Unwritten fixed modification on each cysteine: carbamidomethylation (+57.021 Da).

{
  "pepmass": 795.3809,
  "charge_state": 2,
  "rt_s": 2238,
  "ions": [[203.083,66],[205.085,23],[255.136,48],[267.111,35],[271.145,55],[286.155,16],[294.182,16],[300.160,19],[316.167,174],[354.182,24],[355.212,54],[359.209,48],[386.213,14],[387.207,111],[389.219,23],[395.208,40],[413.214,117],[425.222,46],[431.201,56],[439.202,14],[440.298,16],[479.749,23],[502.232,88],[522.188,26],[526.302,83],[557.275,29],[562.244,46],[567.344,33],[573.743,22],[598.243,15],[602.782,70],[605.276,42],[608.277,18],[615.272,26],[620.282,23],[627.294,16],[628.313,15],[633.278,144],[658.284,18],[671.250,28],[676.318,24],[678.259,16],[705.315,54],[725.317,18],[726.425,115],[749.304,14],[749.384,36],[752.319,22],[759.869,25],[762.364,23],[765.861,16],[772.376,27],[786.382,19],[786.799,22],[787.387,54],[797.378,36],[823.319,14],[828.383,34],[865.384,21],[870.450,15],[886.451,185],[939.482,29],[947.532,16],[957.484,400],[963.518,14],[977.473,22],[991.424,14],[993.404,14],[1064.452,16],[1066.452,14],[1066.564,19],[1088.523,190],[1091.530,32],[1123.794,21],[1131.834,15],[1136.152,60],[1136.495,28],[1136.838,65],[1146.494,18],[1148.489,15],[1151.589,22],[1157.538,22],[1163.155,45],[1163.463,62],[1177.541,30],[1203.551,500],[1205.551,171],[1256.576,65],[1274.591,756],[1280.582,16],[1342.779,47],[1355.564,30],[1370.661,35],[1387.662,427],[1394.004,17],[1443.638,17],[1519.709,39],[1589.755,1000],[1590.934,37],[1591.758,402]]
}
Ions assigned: b(2) = 203.083; int(EH) = 267.111; b(3) = 316.167; a(4) = 359.209; b(4) = 387.207; y(3)-H2O = 395.208; y(3) = 413.214; b(5) = 502.232; y(4) = 526.302; a(6) = 605.276; b(6)-H2O = 615.272; b(6) = 633.278; y(6) = 726.425; y(13) 2+ = 759.869; parent-H2O 2+ = 786.382; y(7) = 886.451; y(8)-H2O = 939.482; y(8) = 957.484; b(10) = 1064.452; y(9) = 1088.523; b(11) = 1177.541; y(10) = 1203.551; y(11)-H2O = 1256.576; y(11) = 1274.591; y(12)-NH3 = 1370.661; y(12) = 1387.662; b(13) = 1443.638; parent = 1589.755
Plausible peptides:
- AMLAN[+0.9840]MACSLIEHK (confident)
Molecular formula: C66H112N18O21S3
Calculated monoisotopic mass: 1588.7412 Da
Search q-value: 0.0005
Residues whose order the peaks leave open: S9-L10, E12-H13

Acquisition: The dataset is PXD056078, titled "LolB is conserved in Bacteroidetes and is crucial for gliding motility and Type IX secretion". Sample: Flavobacterium johnsoniae. Enzyme used for proteolysis: trypsin. For these measurements the instrument was timsTOF Pro.